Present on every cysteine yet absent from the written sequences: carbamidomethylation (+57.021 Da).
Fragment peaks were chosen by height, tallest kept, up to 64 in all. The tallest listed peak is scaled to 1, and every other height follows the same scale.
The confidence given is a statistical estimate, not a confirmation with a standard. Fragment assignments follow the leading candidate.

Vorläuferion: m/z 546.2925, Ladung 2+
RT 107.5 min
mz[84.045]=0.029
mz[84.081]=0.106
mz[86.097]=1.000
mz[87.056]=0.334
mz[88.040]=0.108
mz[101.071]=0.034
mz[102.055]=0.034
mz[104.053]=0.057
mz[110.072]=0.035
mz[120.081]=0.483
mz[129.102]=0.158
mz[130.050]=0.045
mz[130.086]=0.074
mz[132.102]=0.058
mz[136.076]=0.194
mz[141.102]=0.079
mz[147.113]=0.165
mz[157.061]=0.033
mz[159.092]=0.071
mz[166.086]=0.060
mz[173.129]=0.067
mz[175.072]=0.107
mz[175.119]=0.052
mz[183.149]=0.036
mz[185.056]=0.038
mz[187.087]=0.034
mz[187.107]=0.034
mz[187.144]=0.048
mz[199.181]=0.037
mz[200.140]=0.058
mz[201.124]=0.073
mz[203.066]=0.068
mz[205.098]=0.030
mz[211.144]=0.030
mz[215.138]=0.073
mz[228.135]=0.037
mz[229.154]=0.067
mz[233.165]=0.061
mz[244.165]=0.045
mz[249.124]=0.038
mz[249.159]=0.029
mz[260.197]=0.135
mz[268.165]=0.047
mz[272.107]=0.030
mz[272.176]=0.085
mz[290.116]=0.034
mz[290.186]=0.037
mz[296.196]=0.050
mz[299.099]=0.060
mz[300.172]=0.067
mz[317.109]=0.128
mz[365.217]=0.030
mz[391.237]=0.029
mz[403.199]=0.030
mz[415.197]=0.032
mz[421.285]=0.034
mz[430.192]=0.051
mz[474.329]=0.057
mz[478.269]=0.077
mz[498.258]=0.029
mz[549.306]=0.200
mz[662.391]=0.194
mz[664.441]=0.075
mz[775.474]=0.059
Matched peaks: Imm-L/I 86.10; Imm-N 87.06; y5 549.31; y6 662.39; y1 147.11; y1-H2O 129.10; y2 260.20; b3 317.11; a1 88.04; a2 175.07; Imm-K-NH3 84.08; y4 478.27; y1-NH3 130.09; b2 203.07; b3-H2O 299.10; y7 775.47; NL-CO internal 200.14; Imm-M 104.05; b4 430.19; b2-H2O 185.06; NL internal 228.14; ASM internal 290.12; ASM-H2O internal 272.11; LASM internal 403.20; y3 391.24
First choice: DSNLLASMLK
Conf.: 0.99
Modifications: none | Precursor error: +1.1 ppm | Intensity explained: 58% | Cleavages seen: 8 of 9 | Source protein: Acyl-CoA dehydrogenase 6 (NEMVEDRAFT_v1g247336, A7STN4) | Organism: Nematostella vectensis | Neutral mass: 1090.570 Da | Order not shown by the fragments: D1-S2

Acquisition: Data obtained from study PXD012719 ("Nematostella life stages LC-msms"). The biological material was derived from Nematostella vectensis. Protease for the digest: trypsin. Which instrument and fragmentation? Q Exactive and HCD.